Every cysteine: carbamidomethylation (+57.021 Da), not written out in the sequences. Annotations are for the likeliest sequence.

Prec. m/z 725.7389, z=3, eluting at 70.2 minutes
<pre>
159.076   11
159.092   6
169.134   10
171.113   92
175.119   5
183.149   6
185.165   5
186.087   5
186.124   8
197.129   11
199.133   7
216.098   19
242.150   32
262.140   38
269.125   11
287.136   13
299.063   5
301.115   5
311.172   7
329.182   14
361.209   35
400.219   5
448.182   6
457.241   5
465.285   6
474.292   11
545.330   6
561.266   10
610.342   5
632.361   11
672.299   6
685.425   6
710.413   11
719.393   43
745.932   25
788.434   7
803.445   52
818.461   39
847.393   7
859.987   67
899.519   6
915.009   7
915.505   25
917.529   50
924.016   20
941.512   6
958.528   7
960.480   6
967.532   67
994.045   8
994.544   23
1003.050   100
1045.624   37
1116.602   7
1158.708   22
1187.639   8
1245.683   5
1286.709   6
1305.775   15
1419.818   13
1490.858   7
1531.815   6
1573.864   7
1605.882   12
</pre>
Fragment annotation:
mz,ion
1003.050,y19²⁺
171.113,b2
859.987,y16²⁺
967.532,y18²⁺
803.445,y15²⁺
917.529,y9
719.393,y7
818.461,y8
262.140,y2
1045.624,y10
361.209,y3
242.150,b3
915.505,y17-NH3²⁺
745.932,y14²⁺
994.544,y19-NH3²⁺
1158.708,y11
924.016,y17²⁺
216.098,int SQ
1305.775,y12
329.182,b4
287.136,int ASQ
1419.818,y13
1605.882,y15
710.413,y13²⁺
632.361,y6
269.125,int ASQ-H2O
474.292,y4
159.076,int AS
994.045,y19-H2O²⁺
958.528,y18-H2O²⁺
311.172,b4-H2O
915.009,y17-H2O²⁺
1490.858,y14
448.182,int DANF
545.330,y5
899.519,y9-H2O
457.241,b5
400.219,int ASQL
186.087,int AN
301.115,int DAN
Shortlist:
#1 AVASQLDANFLKVVSSAIVDK [99%]
Matched intensity: 86%
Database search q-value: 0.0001
Measured neutral mass: 2174.195 Da

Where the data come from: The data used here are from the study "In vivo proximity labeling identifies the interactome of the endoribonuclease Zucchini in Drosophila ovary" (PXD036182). The sample originates from Drosophila melanogaster. Ovaries lysed in SDS, acetone precipitated, urea denatured, reduced, alkylated, trypsin digested; biotinylated peptides enriched on streptavidin beads and eluted with acetonitrile/TFA; label-free LC-MS/MS on Orbitrap Eclipse. Sample conditions: material: ovary; genotype: transgenic Zucchini-TurboID; treatment: bait: Zucchini-TurboID; extract: streptavidin-enriched biotinylated peptides. The proteins were cleaved with trypsin. Data were collected with HCD fragmentation on Orbitrap Eclipse.